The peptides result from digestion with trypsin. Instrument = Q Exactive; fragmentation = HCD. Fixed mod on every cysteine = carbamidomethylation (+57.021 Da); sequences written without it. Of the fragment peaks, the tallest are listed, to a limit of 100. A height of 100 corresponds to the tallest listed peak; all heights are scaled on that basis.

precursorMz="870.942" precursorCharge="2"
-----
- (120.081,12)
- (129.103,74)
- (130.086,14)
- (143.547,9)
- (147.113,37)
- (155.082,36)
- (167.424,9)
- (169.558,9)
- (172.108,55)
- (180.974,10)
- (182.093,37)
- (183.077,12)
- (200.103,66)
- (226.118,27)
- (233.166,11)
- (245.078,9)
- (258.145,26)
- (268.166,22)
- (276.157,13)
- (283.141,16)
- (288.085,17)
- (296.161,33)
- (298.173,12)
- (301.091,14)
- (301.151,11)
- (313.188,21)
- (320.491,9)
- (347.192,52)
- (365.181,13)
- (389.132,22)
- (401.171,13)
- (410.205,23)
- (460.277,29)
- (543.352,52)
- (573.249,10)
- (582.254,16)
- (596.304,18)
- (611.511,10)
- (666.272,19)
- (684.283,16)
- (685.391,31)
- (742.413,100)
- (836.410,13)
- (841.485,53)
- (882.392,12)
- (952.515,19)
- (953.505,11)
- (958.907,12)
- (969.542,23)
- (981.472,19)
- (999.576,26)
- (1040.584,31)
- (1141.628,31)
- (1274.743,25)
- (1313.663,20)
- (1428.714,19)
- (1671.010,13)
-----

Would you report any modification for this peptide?
Nope.

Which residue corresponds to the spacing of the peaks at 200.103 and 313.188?
They sit 113.085 apart, and that matches leucine or isoleucine (L/I) (residue mass 113.084).

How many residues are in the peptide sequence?
The peptide has 17 residues.

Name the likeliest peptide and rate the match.
QAIDGDTAQVGPQIAEK
Estimated confidence: confident, 99%
Could also be: none found

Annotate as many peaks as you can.
mz,ion
147.11,y1
276.16,y2
347.19,y3
460.28,y4
685.39,y6
742.41,y7
841.49,y8
969.54,y9
1040.58,y10
1141.63,y11
1313.66,y13
1428.71,y14
200.10,b2
313.19,b3
129.10,y1-H2O
130.09,y1-NH3
258.15,y2-H2O
952.52,y9-NH3
182.09,b2-H2O
183.08,b2-NH3
296.16,b3-NH3
410.21,b4-H2O
582.25,b6-H2O
684.28,b7-NH3
882.39,b9-H2O
981.47,b10-H2O
172.11,a2
155.08,int(GP)
226.12,int(PQ)
283.14,int(GPQ)
288.09,int(DGD)
301.15,int(TAQ)
389.13,int(DGDT)
401.17,int(IDGD)

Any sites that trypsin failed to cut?
Missed cleavages: none.